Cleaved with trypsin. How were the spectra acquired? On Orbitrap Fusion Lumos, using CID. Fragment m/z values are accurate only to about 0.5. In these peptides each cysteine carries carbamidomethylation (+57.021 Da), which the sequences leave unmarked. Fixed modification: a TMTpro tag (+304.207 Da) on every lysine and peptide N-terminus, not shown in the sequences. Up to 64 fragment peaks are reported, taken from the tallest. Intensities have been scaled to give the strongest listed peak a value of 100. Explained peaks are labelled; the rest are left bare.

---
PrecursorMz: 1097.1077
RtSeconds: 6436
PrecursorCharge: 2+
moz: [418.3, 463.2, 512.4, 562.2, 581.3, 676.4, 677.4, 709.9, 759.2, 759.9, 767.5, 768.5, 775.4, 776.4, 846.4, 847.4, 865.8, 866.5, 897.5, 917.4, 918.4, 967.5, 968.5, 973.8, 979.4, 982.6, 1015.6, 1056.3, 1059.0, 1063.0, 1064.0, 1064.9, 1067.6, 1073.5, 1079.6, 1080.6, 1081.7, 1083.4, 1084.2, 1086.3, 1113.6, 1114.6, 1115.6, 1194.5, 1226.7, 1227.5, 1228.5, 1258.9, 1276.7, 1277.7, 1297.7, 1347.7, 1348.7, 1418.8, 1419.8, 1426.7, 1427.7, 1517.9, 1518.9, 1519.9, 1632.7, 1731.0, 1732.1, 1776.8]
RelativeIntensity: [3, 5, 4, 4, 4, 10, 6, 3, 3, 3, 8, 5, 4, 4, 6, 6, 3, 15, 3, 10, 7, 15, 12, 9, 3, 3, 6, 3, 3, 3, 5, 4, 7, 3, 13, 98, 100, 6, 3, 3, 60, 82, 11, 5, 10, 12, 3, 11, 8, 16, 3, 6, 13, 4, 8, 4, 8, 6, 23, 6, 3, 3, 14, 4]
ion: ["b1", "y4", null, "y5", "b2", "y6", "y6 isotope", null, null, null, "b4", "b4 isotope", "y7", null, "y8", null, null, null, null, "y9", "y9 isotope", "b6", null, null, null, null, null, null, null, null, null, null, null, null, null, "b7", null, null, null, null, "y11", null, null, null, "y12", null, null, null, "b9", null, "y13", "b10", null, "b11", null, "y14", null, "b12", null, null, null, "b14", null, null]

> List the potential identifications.
IYSVEALPVAAVNVQSTQ
Probability correct: 0.99

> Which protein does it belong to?
FAST kinase domain-containing protein 2, mitochondrial (FASTKD2, Q9NYY8), residues 693 to 710.

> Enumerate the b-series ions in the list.
b1, b2, b4, b6, b7, b9, b10, b11, b12 and b14.

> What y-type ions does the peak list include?
y4, y5, y6, y7, y8, y9, y11, y12, y13 and y14.